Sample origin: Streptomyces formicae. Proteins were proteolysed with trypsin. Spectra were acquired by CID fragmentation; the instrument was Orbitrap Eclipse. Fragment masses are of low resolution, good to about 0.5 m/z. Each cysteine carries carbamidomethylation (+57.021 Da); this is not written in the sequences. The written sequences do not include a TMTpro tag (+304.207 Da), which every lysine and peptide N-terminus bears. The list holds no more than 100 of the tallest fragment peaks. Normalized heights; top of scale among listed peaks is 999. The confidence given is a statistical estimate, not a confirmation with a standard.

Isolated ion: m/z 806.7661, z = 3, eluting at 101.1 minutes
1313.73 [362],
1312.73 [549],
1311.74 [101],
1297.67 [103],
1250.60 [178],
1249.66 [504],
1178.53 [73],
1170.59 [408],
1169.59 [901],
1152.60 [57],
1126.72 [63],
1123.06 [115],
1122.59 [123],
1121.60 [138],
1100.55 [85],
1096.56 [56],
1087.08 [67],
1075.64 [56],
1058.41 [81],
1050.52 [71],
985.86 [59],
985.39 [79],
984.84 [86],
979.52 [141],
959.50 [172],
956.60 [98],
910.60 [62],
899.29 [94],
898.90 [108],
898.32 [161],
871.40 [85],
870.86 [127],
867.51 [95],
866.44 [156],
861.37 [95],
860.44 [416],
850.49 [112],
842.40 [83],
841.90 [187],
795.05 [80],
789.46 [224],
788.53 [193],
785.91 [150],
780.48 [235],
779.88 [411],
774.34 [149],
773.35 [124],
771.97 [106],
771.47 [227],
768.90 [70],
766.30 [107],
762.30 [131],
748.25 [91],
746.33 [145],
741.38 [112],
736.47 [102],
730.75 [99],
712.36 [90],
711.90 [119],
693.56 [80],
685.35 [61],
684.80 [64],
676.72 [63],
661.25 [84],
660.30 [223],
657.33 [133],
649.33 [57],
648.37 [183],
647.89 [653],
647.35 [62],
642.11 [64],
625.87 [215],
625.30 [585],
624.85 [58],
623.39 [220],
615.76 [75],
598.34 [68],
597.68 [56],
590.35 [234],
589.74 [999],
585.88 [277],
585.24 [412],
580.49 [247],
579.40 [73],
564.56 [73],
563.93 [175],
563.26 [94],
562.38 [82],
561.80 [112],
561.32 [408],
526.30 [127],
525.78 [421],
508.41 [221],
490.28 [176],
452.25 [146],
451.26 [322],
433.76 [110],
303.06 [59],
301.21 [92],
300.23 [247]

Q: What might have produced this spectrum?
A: IMDMAIAAGAPLVSLNDGAGAR (firm)

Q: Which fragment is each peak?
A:
- y3, 303.06
- b8^2, 561.32
- y12^2, 585.24
- y7, 660.30
- y7 M+1, 661.25
- y15^2, 684.80
- y8, 773.35
- b13^2, 779.88
- y9-H2O, 842.40
- y9, 860.44
- y9 M+1, 861.37
- b5, 866.44
- b5 M+1, 867.51
- y10, 959.50
- b6, 979.52
- b7, 1050.52
- b20^2, 1087.08
- b8, 1121.60
- y12-NH3, 1152.60
- y12, 1169.59
- y12 M+1, 1170.59
- b9, 1178.53
- b10, 1249.66
- b10 M+1, 1250.60
- y14, 1297.67

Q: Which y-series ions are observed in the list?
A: y3, y7, y8, y9, y10, y12, y14 and y15.

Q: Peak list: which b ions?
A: b5, b6, b7, b8, b9, b10, b13 and b20.

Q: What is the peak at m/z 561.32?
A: m/z 561.32 is assigned as b8^2, that is, the first 8 residues (IMDMAIAA), charge 2+.